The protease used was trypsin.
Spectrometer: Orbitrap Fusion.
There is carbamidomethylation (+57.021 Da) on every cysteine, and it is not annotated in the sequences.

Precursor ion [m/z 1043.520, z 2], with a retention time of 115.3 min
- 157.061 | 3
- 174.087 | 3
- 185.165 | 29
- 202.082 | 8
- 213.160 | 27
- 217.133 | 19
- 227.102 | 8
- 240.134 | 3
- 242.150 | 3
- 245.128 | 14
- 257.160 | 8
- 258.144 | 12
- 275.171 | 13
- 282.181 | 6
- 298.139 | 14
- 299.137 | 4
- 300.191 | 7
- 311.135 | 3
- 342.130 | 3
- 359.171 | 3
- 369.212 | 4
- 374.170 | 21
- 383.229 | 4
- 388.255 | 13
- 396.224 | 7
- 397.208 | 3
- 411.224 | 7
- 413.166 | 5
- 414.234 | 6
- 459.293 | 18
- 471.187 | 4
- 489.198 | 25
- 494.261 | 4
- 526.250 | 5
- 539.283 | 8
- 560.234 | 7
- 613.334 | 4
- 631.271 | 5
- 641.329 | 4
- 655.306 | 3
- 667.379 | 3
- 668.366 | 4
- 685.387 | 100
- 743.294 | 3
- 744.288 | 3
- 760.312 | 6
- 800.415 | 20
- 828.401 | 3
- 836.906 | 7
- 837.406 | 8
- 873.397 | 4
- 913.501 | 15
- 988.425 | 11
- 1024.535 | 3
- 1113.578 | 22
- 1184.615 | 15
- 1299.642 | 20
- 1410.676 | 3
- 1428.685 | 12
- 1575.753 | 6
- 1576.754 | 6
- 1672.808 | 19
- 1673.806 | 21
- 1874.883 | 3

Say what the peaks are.
275.17: y2 +QK
388.26: y3 +L
459.29: y4 +A
685.39: y6 +PE
800.42: y7 +D
913.50: y8 +L
1113.58: y10 +AE
1184.62: y11 +A
1299.64: y12 +D
1428.69: y13 +E
1575.75: y14 +F
1672.81: y15 +P
836.91: y15(2+)
213.16: b2 +LV
300.19: b3 +S
414.23: b4 +N
257.16: y2-18
258.14: y2-17
667.38: y6-18
668.37: y6-17
1024.54: y9-18
1410.68: y13-18
282.18: b3-18
396.22: b4-18
397.21: b4-17
494.26: b5-17
641.33: b6-17
185.17: a2
174.09: int(SN-28)
202.08: int(SN)
217.13: int(PF-28)
227.10: int(PE)
242.15: int(LQ)
245.13: int(PF)
298.14: int(PEA)
299.14: int(SNP)
342.13: int(DPE)
359.17: int(NPF)
374.17: int(PFE)
411.22: int(PEAL)
413.17: int(DPEA)
489.20: int(PFED)
539.28: int(PEALQ)
560.23: int(PFEDA)
631.27: int(PFEDAA)
837.41: y15(2+) iso1
1576.75: y14 iso1
1673.81: y15 iso1

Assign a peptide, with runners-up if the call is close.
- LVSNPFEDAAELDPEALQK (firm, 99%)

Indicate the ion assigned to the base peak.
At m/z 685.387: y6, corresponding to the last 6 residues (PEALQK), charge 1+.

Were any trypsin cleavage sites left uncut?
Missed cleavages: none.

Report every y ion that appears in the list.
y2, y3, y4, y6, y7, y8, y10, y11, y12, y13, y14 and y15.

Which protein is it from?
Vitamin B12-dependent ribonucleotide reductase (SPO3194, Q5LNK9, Ruegeria pomeroyi), residues 289 to 307.